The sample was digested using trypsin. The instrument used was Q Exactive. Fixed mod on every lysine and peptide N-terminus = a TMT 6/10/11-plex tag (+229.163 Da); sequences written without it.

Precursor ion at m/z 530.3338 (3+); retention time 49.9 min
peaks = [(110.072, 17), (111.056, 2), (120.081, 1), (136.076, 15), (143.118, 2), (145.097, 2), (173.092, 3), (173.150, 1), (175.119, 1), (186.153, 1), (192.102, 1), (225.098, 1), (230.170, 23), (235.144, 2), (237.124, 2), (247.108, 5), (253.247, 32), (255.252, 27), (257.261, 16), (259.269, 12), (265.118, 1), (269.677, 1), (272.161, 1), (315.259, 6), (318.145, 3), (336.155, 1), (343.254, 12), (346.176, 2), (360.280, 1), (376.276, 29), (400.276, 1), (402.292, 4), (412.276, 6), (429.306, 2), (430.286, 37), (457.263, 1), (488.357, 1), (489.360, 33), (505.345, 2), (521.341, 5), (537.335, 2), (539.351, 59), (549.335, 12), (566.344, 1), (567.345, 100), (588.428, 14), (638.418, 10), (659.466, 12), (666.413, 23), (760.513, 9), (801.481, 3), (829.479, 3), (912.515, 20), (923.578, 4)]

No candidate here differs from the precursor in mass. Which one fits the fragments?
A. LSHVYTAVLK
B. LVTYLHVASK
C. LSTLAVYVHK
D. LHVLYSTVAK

Answer: A
How many b and y ions match? 11 for A, 2 for B, 3 for C and 2 for D.

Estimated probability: 0.99
Fragment assignments: 376.28 (y1), 489.36 (y2), 588.43 (y3), 659.47 (y4), 760.51 (y5), 923.58 (y6), 343.25 (b1), 430.29 (b2), 567.35 (b3), 666.41 (b4), 829.48 (b5), 412.28 (b2-H2O), 549.34 (b3-H2O), 912.52 (b6-H2O), 315.26 (a1), 402.29 (a2), 539.35 (a3), 638.42 (a4), 801.48 (a5), 145.10 (int(TA-CO)), 173.09 (int(TA)), 225.10 (int(SH)), 237.12 (int(YT-CO)), 247.11 (int(YT-H2O)), 265.12 (int(YT)), 272.16 (int(TAV)), 318.15 (int(YTA-H2O)), 336.16 (int(YTA)), 110.07 (H immonium), 136.08 (Y immonium), 230.17 (whole tag)